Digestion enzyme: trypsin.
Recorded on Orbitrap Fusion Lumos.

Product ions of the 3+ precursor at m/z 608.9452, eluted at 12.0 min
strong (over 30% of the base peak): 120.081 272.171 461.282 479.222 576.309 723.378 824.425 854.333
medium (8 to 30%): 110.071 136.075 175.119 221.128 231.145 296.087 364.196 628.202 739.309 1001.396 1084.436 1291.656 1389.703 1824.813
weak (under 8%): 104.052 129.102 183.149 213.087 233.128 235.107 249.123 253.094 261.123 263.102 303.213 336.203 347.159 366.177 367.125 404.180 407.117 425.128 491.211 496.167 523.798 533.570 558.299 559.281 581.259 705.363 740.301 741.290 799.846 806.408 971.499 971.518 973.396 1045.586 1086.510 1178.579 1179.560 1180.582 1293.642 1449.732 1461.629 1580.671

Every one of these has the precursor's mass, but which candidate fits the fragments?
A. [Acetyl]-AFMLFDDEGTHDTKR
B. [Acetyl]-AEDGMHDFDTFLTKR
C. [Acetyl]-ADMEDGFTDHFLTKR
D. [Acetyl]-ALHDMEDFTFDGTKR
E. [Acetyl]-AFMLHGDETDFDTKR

Option: D; peptide: [Acetyl]-ALHDMEDFTFDGTKR. b and y ions matched: 3 for A, 2 for B, 2 for C, 16 for D and 3 for E.

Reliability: 0.99
Peak annotations:
104.052,M immonium
110.071,H immonium
120.081,F immonium
175.119,y1
221.128,int(FT-CO)
231.145,y4++
235.107,int(DF-CO)
249.123,int(FT)
253.094,int(HD)
263.102,int(DF)
303.213,y2
336.203,a3
364.196,b3
366.177,int(LHD)
461.282,y4
479.222,b4
533.570,y13+++
558.299,y5-H2O
559.281,y5-NH3
576.309,y5
705.363,y6-H2O
723.378,y6
739.309,b6
799.846,y13++
806.408,y7-H2O
824.425,y7
854.333,b7
971.499,y8
1001.396,b8
1084.436,b9-H2O
1086.510,y9
1461.629,y12
1580.671,y13-H2O
1824.813,prec